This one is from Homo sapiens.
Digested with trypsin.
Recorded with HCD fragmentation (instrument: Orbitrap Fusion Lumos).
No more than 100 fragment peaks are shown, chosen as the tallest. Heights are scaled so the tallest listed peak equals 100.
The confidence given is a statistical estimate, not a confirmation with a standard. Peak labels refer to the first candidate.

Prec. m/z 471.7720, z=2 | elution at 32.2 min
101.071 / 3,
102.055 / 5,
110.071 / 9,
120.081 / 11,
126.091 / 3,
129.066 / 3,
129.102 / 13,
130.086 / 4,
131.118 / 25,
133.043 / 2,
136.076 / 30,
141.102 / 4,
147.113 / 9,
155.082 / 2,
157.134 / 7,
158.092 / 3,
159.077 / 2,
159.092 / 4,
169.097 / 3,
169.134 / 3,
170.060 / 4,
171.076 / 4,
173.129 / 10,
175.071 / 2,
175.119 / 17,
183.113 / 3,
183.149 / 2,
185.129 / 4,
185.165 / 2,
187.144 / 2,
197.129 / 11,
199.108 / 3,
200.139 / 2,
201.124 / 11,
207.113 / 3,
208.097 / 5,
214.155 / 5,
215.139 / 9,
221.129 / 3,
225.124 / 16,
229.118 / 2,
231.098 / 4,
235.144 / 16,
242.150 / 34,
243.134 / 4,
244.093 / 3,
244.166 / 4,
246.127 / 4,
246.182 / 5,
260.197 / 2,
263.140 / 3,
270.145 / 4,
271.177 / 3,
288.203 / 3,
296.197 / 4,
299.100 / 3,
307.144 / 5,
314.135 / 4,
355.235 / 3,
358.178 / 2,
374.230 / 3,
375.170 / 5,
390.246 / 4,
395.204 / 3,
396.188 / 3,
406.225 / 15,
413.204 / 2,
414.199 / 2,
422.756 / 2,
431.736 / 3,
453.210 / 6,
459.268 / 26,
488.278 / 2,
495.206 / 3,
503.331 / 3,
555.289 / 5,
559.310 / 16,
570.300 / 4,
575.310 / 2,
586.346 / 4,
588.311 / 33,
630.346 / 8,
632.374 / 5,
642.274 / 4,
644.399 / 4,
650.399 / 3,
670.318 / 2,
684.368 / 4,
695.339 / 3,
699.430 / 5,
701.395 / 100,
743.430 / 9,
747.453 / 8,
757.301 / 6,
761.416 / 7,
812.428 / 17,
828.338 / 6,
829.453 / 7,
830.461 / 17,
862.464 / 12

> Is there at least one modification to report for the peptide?
No, nothing to report.

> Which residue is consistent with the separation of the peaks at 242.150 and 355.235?
The step is 113.085; leucine or isoleucine (L/I) has residue mass 113.084 and matches it.

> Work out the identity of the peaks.
m/z 175.119: y1
m/z 288.203: y2
m/z 459.268: y4
m/z 588.311: y5
m/z 701.395: y6
m/z 829.453: y7
m/z 242.150: b2
m/z 355.235: b3
m/z 158.092: y1-NH3
m/z 271.177: y2-NH3
m/z 570.300: y5-H2O
m/z 684.368: y6-NH3
m/z 812.428: y7-NH3
m/z 406.225: y7-H2O^2
m/z 225.124: b2-NH3
m/z 214.155: a2
m/z 414.199: int. LEGN
m/z 101.071: immonium Q
m/z 102.055: immonium E

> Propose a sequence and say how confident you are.
LQLEGNLR, almost certain, 99%

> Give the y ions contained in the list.
y1, y2, y4, y5, y6 and y7.

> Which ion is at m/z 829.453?
m/z 829.453 is assigned as y7, that is, the last 7 residues (QLEGNLR), charge 1+.

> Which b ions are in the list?
b2 and b3.

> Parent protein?
L-serine dehydratase/L-threonine deaminase (SDS, P20132), residues 285 to 292.